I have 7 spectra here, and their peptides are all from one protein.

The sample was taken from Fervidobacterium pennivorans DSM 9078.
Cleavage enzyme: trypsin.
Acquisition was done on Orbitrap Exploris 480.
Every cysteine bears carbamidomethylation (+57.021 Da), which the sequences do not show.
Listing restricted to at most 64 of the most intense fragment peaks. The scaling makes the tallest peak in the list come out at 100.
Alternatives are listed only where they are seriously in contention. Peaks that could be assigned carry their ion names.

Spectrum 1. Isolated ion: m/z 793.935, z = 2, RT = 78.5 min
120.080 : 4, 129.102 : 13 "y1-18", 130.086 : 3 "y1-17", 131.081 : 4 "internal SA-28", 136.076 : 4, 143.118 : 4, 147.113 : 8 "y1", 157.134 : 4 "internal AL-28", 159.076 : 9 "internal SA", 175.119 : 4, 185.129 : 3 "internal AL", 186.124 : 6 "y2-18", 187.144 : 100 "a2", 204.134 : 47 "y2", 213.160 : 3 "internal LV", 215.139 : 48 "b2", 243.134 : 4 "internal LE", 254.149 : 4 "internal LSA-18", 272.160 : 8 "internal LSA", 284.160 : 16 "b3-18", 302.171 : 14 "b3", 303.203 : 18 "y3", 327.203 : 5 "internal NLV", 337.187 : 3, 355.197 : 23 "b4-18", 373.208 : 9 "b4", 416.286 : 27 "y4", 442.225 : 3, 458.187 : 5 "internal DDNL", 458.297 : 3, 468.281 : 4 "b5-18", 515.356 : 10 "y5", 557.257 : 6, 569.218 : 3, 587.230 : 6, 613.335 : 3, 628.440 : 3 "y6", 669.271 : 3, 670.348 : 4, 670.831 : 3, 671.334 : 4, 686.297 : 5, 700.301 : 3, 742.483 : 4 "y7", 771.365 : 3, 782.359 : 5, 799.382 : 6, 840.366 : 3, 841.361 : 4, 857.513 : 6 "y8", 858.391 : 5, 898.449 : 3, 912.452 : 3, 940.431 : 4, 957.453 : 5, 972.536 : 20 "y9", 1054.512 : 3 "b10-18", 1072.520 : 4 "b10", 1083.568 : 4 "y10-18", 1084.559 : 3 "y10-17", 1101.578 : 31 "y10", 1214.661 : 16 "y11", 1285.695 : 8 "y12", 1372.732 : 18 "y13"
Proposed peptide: TLSALEDDNLVLVGK
Reliability: 0.99

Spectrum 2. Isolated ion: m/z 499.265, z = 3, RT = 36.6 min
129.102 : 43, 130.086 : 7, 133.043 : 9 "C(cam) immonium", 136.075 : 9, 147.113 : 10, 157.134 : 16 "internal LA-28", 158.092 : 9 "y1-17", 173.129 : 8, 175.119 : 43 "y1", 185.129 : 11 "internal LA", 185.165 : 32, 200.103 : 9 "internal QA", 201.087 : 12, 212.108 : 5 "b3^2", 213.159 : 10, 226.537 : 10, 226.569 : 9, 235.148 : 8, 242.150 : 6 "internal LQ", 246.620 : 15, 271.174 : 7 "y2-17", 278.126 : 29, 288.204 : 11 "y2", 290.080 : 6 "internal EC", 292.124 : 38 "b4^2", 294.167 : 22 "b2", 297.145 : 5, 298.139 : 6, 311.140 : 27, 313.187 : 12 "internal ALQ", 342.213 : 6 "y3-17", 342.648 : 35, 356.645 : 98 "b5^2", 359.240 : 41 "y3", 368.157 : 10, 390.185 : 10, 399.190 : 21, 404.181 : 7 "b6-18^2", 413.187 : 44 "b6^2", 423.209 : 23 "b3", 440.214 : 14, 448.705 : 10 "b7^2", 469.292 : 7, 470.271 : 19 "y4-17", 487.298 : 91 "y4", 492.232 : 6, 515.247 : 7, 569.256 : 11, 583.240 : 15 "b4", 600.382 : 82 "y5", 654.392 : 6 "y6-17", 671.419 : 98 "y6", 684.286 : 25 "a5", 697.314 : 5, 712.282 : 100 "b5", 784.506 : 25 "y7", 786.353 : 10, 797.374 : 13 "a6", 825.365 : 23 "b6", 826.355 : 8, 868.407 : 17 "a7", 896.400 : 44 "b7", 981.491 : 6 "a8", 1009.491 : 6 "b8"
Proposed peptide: RHECELALQALR
Reliability: 0.99

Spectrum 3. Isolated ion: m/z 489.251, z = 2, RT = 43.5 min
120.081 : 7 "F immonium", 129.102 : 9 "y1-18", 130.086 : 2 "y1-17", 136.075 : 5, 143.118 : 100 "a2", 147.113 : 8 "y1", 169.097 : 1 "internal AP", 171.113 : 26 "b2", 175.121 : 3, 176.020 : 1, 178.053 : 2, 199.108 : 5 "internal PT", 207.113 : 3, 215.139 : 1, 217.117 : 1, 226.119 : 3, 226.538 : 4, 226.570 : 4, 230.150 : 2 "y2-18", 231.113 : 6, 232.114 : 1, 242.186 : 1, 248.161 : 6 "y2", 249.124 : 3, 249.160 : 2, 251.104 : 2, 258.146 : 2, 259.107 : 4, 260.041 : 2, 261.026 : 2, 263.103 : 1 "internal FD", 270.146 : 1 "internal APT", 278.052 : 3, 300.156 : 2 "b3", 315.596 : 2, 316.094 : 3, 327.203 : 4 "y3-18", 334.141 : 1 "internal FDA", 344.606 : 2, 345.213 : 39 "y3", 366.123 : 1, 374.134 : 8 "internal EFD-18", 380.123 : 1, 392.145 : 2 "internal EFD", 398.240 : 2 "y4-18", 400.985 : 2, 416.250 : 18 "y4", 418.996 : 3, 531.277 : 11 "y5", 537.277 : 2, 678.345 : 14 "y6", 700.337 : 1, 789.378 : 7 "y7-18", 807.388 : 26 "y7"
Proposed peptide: GIEFDAPTK
Reliability: 0.99

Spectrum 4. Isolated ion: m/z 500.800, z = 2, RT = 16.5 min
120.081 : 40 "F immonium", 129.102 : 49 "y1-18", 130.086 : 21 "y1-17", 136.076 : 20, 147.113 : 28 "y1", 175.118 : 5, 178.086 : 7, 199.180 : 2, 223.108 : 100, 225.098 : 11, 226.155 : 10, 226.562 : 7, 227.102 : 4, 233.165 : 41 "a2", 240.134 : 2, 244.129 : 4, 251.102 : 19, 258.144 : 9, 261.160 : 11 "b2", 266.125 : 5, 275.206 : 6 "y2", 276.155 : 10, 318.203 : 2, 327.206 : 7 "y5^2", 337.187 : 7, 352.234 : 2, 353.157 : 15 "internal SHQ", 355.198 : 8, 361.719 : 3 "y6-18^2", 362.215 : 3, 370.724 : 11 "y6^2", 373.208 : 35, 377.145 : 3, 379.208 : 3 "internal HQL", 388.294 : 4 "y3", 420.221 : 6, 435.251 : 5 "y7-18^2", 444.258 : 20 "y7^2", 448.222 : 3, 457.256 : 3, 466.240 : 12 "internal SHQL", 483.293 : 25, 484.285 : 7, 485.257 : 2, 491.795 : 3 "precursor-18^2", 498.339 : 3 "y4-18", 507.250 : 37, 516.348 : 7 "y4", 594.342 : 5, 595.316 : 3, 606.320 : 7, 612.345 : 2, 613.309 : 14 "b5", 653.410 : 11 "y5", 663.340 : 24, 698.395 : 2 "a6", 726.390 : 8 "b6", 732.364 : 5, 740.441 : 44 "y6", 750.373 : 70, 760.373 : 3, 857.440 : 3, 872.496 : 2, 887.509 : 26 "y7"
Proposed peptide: IFSHQLKK
Reliability: 0.99

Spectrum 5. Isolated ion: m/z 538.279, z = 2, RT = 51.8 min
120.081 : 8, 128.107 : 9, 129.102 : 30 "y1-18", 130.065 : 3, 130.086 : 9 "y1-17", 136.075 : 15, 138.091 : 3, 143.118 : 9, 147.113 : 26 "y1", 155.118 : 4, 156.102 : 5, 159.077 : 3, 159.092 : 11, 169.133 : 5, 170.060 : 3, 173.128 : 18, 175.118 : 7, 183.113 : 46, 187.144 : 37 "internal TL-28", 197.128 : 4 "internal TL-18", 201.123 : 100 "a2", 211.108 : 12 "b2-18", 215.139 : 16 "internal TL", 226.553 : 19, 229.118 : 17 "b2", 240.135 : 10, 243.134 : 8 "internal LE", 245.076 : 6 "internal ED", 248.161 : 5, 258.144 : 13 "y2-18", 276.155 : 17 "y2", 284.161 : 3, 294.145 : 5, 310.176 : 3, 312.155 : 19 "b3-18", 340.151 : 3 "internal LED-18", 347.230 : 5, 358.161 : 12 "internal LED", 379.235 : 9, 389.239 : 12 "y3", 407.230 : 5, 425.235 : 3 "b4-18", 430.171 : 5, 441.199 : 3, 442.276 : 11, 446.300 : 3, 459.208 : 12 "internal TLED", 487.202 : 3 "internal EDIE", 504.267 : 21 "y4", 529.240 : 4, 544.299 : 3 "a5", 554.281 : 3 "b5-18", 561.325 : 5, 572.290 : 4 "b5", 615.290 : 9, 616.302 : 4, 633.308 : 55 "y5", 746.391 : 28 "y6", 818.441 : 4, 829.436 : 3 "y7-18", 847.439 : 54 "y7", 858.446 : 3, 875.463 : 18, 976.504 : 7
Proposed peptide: EVTLEDIEK
Reliability: 0.99
Further peaks fit a co-eluting peptide: VTGAWDVVTK (2+), giving y2 248.161, y3 347.230, y4 446.300, y5 561.325, y7 818.441, y8 875.463, y9 976.504

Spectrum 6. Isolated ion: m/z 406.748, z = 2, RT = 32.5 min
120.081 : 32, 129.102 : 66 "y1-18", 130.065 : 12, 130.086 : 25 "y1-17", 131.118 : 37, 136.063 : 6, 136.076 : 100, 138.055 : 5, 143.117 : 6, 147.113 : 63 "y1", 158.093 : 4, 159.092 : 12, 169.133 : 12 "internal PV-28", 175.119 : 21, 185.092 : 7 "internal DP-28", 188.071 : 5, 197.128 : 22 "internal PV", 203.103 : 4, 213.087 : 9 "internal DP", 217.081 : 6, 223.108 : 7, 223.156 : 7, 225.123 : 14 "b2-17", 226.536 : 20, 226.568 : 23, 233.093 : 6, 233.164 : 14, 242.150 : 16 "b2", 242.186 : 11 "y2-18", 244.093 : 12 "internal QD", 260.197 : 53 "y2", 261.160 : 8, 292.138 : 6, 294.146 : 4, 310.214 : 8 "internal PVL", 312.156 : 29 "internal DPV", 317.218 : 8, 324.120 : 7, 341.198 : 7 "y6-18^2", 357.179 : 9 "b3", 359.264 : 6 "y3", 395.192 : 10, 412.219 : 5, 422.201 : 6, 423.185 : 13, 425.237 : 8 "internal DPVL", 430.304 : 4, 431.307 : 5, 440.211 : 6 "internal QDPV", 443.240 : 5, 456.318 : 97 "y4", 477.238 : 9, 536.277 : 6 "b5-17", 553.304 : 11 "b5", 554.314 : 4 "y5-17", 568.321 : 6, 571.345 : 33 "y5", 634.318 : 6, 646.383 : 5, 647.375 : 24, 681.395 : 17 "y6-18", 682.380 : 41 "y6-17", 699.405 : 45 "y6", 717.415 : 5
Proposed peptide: IQDPVLK
Reliability: 0.99

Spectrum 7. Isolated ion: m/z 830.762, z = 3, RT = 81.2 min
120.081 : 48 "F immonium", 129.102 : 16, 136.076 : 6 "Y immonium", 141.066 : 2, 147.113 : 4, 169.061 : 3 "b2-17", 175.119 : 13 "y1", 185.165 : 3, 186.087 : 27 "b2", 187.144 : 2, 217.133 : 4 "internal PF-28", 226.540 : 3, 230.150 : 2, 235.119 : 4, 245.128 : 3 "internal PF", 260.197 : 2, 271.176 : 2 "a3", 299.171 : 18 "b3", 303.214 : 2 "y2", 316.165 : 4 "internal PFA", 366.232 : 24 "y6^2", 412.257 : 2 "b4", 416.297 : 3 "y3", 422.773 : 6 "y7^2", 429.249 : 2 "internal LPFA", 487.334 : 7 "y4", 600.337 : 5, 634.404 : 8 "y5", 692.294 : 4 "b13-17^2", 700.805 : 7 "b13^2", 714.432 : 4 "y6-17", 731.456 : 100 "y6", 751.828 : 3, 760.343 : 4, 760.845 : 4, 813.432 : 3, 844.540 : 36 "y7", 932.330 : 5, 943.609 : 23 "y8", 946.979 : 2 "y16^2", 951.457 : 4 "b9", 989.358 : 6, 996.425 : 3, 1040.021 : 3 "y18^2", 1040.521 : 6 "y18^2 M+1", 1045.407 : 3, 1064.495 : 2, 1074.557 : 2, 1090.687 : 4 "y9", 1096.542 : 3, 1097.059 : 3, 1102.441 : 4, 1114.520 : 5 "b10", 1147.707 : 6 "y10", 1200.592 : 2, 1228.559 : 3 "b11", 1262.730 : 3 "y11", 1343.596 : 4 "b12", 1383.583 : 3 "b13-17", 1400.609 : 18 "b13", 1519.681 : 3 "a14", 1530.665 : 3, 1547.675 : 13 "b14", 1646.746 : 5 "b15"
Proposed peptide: ANLIGEHTDYNDGFVLPFAIKR
Reliability: 0.99

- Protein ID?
  Galactokinase (Ferpe_0844, H9UBR7).

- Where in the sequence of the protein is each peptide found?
  ANLIGEHTDYNDGFVLPFAIKR (14-35), IFSHQLKK (49-56), GIEFDAPTK (57-65), RHECELALQALR (205-216), EVTLEDIEK (222-230), IQDPVLK (231-237), TLSALEDDNLVLVGK (253-267).

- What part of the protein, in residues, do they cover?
  23% of the protein: 82 of 356 residues.